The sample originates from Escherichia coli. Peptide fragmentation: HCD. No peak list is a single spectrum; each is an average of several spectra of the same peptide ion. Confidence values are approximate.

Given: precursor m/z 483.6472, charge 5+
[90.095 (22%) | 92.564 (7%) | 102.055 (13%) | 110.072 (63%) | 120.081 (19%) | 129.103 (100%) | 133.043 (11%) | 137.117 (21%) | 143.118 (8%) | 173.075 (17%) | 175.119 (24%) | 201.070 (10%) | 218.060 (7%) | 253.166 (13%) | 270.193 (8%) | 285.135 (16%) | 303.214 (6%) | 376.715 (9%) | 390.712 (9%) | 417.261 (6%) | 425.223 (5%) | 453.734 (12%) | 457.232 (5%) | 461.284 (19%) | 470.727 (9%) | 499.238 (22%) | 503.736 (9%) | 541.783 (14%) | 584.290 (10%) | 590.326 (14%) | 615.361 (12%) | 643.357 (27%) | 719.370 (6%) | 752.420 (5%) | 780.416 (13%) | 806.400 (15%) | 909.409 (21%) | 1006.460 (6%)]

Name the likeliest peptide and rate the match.
1) IRFPEHC(+57.02)GIGIKPCSEEGTKR (0.99)

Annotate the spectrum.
[(102.055, "imm. E"), (110.072, "imm. H"), (120.081, "imm. F"), (133.043, "imm. C(cam)"), (173.075, "int. PC-CO"), (175.119, "y1"), (201.070, "int. PC"), (218.060, "int. C(+57.02)G"), (253.166, "b2-NH3"), (270.193, "b2"), (303.214, "y2"), (390.712, "b6++"), (417.261, "b3"), (461.284, "y4"), (470.727, "b7++"), (499.238, "b8++"), (503.736, "y9++"), (584.290, "b10++"), (590.326, "y5"), (615.361, "a5"), (643.357, "b5"), (719.370, "y6"), (752.420, "a6"), (780.416, "b6"), (806.400, "y7"), (909.409, "y8"), (1006.460, "y9")]

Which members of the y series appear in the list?
y1, y2, y4, y5, y6, y7, y8 and y9.

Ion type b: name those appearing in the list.
b2, b3, b5, b6, b7, b8 and b10.